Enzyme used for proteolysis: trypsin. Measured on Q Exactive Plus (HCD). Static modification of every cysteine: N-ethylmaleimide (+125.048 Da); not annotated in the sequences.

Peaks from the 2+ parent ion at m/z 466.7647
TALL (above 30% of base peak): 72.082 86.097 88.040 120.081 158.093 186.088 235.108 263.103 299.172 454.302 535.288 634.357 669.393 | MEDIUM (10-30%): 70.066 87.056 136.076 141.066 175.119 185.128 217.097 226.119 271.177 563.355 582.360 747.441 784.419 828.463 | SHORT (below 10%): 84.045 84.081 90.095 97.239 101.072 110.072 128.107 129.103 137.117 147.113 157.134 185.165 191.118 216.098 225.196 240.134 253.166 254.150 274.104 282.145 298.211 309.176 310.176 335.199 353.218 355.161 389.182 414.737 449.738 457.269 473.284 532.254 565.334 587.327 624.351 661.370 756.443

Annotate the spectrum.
[(147.113, "y1"), (310.176, "y2"), (535.288, "y4"), (634.357, "y5"), (747.441, "y6"), (186.088, "b2"), (299.172, "b3"), (129.103, "y1-H2O"), (282.145, "b3-NH3"), (87.056, "a1"), (158.093, "a2"), (271.177, "a3"), (157.134, "internal-AL-CO"), (185.128, "internal-AL"), (226.119, "internal-PQ"), (389.182, "internal-PQY"), (70.066, "immonium P"), (72.082, "immonium V"), (84.045, "immonium Q-NH3"), (84.081, "immonium K-NH3"), (86.097, "immonium L/I"), (101.072, "immonium Q"), (136.076, "immonium Y")]

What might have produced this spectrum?
NALVPQYK
Confidence: secure, 98%